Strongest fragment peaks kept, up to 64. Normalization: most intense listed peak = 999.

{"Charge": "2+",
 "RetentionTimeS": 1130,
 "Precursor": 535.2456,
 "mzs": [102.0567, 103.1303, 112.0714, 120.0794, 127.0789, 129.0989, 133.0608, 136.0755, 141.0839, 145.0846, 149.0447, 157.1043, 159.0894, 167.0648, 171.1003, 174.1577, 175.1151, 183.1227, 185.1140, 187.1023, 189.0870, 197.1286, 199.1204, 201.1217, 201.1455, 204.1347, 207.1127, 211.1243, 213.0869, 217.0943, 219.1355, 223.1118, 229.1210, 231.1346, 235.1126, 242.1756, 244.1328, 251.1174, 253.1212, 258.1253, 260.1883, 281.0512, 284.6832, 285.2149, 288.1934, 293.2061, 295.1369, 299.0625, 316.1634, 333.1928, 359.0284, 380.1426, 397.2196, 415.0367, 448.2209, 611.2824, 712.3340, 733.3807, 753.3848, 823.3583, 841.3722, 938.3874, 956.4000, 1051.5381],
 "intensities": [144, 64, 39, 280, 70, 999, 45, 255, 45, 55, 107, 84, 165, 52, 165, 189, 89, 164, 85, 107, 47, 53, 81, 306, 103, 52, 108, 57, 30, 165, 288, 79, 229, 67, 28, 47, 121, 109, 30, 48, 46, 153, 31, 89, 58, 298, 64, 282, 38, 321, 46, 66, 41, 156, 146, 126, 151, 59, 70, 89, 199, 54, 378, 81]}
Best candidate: LDETYDWK (prob. 99%)
Modified residues: none
Elemental formula: C49H68N10O17
Error: +0.2 ppm
Intensity explained: 31%
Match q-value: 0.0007
Assignments: 102.06: imm(E), 136.08: imm(Y), 159.09: imm(W), 201.12: a2, 229.12: b2, 316.16: y2-17, 333.19: y2, 448.22: y3, 611.28: y4, 712.33: y5, 823.36: y6-18, 841.37: y6, 938.39: y7-18, 956.40: y7

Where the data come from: Proteins were proteolysed with trypsin.